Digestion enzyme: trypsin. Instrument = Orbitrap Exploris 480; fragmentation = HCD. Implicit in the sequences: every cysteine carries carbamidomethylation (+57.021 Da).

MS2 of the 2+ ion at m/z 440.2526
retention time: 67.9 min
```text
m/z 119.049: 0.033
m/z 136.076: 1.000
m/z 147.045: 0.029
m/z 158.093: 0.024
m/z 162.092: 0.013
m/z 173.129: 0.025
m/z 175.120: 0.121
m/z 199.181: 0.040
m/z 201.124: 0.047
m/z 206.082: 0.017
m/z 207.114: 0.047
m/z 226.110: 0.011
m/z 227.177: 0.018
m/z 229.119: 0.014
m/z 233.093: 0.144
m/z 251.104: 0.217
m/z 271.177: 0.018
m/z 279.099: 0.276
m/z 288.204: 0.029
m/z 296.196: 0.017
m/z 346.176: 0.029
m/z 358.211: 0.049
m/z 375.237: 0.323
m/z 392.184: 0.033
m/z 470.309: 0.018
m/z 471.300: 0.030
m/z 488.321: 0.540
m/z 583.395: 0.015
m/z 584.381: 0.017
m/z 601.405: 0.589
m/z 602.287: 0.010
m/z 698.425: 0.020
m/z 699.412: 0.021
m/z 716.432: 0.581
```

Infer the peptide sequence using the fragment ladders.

The precursor m/z of 440.2526 at charge 2+ translates to a neutral mass of 878.491 Da.

Beginning at water plus a proton (19.018), read the y ions from the C-terminus:
y1 175.120: +156.102 = R
y2 288.204: +113.084 = L/I
y3 375.237: +87.033 = S
y4 488.321: +113.084 = L/I
y5 601.405: +113.084 = L/I
y6 716.432: +115.027 = D
Final y -> MH+: 163.07 = Y

b series read N-terminus first; origin at a proton (1.007):
b2 279.099: +278.092 = a gap that fits D + Y, or F + M, or M + M(+15.99) (order open)
b3 392.184: +113.085 = L/I

With a calculated mass of 878.486 Da, YDILSLR is the matched peptide. Caveat: nothing in these steps tells L from I.

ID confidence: 99%
Ions assigned: imm Y = 136.076, y1-NH3 = 158.093, int(LS-CO) = 173.129, y1 = 175.120, int(IL-CO) = 199.181, int(LS) = 201.124, int(IL) = 227.177, int(DI) = 229.119, a2 = 251.104, y2-NH3 = 271.177, b2 = 279.099, y2 = 288.204, y3-NH3 = 358.211, y3 = 375.237, b3 = 392.184, y4-H2O = 470.309, y4 = 488.321, y5-H2O = 583.395, y5-NH3 = 584.381, y5 = 601.405, y6-H2O = 698.425, y6-NH3 = 699.412, y6 = 716.432